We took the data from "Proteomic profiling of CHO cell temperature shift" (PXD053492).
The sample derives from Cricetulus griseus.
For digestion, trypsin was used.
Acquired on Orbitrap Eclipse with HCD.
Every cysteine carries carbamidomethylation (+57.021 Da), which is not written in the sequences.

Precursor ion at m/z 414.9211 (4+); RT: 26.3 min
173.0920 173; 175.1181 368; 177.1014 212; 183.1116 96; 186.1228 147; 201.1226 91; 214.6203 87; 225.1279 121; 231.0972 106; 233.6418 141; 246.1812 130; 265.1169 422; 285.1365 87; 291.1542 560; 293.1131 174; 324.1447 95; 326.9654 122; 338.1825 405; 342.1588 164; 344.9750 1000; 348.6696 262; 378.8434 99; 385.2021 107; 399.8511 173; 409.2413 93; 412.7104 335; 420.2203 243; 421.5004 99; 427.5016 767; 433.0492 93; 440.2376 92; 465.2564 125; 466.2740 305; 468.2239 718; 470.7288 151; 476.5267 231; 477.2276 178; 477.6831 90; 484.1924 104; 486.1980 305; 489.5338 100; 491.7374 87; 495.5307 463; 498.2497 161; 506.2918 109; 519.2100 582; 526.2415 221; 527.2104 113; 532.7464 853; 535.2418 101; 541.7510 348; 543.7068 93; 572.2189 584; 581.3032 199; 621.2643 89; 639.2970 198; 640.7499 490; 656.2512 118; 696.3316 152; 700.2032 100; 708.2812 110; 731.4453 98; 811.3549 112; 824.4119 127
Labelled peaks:
b2	173.0920
y1	175.1181
y3-17^2	225.1279
y3^2	233.6418
y4^2	291.1542
y2	338.1825
y5^2	348.6696
y10^3	427.5016
y3	466.2740
y11^3	476.5267
y7-17^2	477.6831
y7^2	486.1980
y12^3	495.5307
y13^3	519.2100
y8^2	543.7068
y9^2	572.2189
y4	581.3032
y10^2	640.7499
y5	696.3316
y6	811.3549
Ranking:
#1 TAGFHGDCDDDKYR - 99%
Mods: only the fixed ones
Molecular formula: C68H97N21O26S
Theoretical neutral mass: 1655.6634 Da
Mass error: -4.9 ppm
Intensity explained: 43%
Protein match: Zinc finger protein-like 1 (Zfpl1, A0A9J7FNE3)
Taxon: Cricetulus griseus
Neutral mass: 1655.655 Da
Order not shown by the fragments: none